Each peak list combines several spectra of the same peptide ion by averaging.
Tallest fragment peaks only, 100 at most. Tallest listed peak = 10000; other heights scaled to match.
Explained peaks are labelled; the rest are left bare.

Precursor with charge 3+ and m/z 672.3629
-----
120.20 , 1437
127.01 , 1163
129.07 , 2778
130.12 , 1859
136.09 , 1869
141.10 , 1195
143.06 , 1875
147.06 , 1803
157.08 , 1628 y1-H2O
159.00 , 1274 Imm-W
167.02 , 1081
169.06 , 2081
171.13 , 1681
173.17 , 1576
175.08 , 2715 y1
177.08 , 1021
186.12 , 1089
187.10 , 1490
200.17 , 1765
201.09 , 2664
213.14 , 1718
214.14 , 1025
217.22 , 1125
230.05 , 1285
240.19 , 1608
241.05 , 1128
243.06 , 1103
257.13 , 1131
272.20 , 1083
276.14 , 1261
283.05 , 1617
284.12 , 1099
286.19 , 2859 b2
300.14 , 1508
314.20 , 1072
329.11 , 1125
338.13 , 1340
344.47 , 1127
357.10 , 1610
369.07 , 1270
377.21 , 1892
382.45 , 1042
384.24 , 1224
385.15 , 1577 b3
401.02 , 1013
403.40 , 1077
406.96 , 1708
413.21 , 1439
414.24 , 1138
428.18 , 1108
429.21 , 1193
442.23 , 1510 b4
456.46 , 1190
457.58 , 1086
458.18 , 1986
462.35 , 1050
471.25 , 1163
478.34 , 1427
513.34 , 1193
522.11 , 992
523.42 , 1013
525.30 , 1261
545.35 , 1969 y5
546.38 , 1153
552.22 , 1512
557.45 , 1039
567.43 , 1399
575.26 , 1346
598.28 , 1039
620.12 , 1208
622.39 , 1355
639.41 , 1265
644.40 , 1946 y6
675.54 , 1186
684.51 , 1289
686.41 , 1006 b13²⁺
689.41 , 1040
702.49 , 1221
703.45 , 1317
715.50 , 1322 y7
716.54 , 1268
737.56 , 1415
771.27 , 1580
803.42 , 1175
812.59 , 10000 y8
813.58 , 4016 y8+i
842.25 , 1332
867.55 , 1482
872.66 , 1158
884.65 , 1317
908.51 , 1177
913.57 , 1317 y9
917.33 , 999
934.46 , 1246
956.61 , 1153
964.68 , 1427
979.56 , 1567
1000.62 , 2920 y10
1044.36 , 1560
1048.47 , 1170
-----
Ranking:
1) VWVGQNSLMSTPAVSAVIR (very strong, 99%)
Mods: none
Elemental formula: C89H147N25O26S
Matched intensity: 24%
Bonds covered: 10 of 18
Residues the ladder does not order: V1-W2, Q5-M9, S15-I18

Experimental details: Derived from Zea mays. Precursor fragmentation: HCD. MS2 resolution: low (0.5 m/z tolerance).